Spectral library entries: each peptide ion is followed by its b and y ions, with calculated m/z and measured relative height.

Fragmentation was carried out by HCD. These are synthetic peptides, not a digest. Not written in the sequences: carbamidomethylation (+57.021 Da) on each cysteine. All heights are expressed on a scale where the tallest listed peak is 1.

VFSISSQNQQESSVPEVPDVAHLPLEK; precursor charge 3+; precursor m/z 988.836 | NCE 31
147.113 | 0.526 [y1]; 195.123 | 0.080 [y3(2+)];
247.144 | 0.283 [b2]; 276.155 | 0.548 [y2];
300.192 | 0.141 [y5(2+)]; 334.176 | 1.000 [b3];
368.721 | 0.070 [y6(2+)]; 486.292 | 0.721 [y4];
559.814 | 0.794 [y10(2+)]; 599.376 | 0.334 [y5];
609.348 | 0.053 [y11(2+)]; 722.396 | 0.616 [y13(2+)];
736.435 | 0.206 [y6]; 987.513 | 0.199 [y18(2+)];
1021.568 | 0.531 [y9]; 1051.542 | 0.396 [y19(2+)];
1118.620 | 0.449 [y10]; 1119.543 | 0.343 [b10];
1335.618 | 0.237 [b12]; 1409.698 | 0.113 [b26(2+)];
1443.784 | 0.461 [y13]

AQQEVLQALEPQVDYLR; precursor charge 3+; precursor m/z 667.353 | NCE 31
175.119 | 0.597 [y1]; 200.103 | 0.114 [b2];
288.203 | 0.148 [y2]; 328.162 | 0.043 [b3];
397.214 | 0.056 [y6(2+)]; 445.740 | 0.504 [y7(2+)];
451.266 | 0.085 [y3]; 457.204 | 0.203 [b4];
556.273 | 0.279 [b5]; 566.293 | 0.218 [y4];
602.322 | 0.034 [y10(2+)]; 665.362 | 0.428 [y5];
669.357 | 0.106 [b6]; 772.428 | 0.007 [y13(2+)];
793.420 | 0.068 [y6]; 797.415 | 0.102 [b7];
868.452 | 0.189 [b8]; 890.473 | 1.000 [y7];
1019.516 | 0.260 [y8]; 1132.600 | 0.082 [y9];
1203.637 | 0.143 [y10]

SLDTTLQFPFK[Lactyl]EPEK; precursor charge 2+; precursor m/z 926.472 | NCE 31
147.113 | 0.142 [y1]; 201.123 | 0.477 [b2];
276.155 | 0.096 [y2]; 316.150 | 0.338 [b3];
373.208 | 0.880 [y3]; 417.198 | 0.286 [b4];
473.748 | 0.049 [y7(2+)]; 502.251 | 0.273 [y4];
518.246 | 0.043 [b5]; 631.330 | 0.050 [b6];
702.367 | 0.143 [y5]; 718.377 | 0.073 [y11(2+)];
759.388 | 0.038 [b7]; 853.420 | 0.020 [b14(2+)];
906.457 | 0.089 [b8]; 946.488 | 1.000 [y7];
1093.556 | 0.833 [y8]; 1334.699 | 0.168 [y10];
1435.747 | 0.108 [y11]; 1479.737 | 0.067 [b12];
1536.794 | 0.045 [y12]; 1651.821 | 0.034 [y13];
1764.905 | 0.008 [y14]

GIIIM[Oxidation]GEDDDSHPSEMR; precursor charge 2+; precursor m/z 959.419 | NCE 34
171.113 | 0.287 [b2]; 175.119 | 0.298 [y1];
284.197 | 0.563 [b3]; 306.159 | 0.148 [y2];
619.287 | 1.000 [y5]; 761.283 | 0.177 [y13(2+)];
843.378 | 0.371 [y7]; 1188.459 | 0.260 [y10];
1374.523 | 0.584 [y12]

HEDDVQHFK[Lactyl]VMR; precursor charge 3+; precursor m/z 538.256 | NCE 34
175.119 | 0.248 [y1]; 203.118 | 0.008 [y3(2+)];
267.109 | 0.258 [b2]; 298.619 | 0.007 [b5(2+)];
303.176 | 0.007 [y4(2+)]; 306.159 | 0.116 [y2];
376.710 | 0.030 [y5(2+)]; 382.136 | 0.055 [b3];
405.228 | 0.225 [y3]; 431.178 | 0.191 [b7(2+)];
445.239 | 0.330 [y6(2+)]; 497.163 | 0.350 [b4];
504.712 | 0.030 [b8(2+)]; 509.269 | 0.027 [y7(2+)];
558.803 | 0.077 [y8(2+)]; 596.231 | 0.288 [b5];
604.770 | 0.096 [b9(2+)]; 605.344 | 0.560 [y4];
616.316 | 0.081 [y9(2+)]; 654.304 | 0.038 [b10(2+)];
673.830 | 0.126 [y10(2+)]; 724.290 | 0.497 [b6];
738.351 | 0.200 [y11(2+)]; 752.412 | 1.000 [y5];
861.349 | 0.031 [b7]; 889.471 | 0.591 [y6];
1008.417 | 0.020 [b8]; 1017.530 | 0.172 [y7];
1116.598 | 0.012 [y8]; 1231.625 | 0.008 [y9]

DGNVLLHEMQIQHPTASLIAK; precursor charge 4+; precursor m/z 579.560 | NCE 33
147.113 | 0.327 [y1]; 173.056 | 0.370 [b2];
218.150 | 0.420 [y2]; 287.099 | 0.441 [b3];
313.187 | 0.019 [y9(3+)]; 331.234 | 0.119 [y3];
386.167 | 0.072 [b4]; 400.747 | 0.372 [y8(2+)];
444.318 | 0.039 [y4]; 469.277 | 0.166 [y9(2+)];
499.251 | 0.018 [b5]; 522.948 | 0.023 [y14(3+)];
531.350 | 0.067 [y5]; 568.635 | 0.586 [y15(3+)];
589.848 | 0.089 [y11(2+)]; 602.387 | 0.112 [y6];
606.329 | 0.349 [y16(3+)]; 644.024 | 0.215 [y17(3+)];
653.878 | 0.069 [y12(2+)]; 677.047 | 0.157 [y18(3+)];
703.435 | 0.150 [y7]; 715.061 | 0.057 [y19(3+)];
719.398 | 0.173 [y13(2+)]; 734.068 | 0.019 [y20(3+)];
783.919 | 0.390 [y14(2+)]; 800.488 | 1.000 [y8];
852.448 | 0.378 [y15(2+)]; 878.437 | 0.015 [b8];
908.991 | 0.087 [y16(2+)]; 937.547 | 0.248 [y9];
965.533 | 0.052 [y17(2+)]; 1065.605 | 0.061 [y10];
1178.689 | 0.054 [y11]; 1437.788 | 0.024 [y13]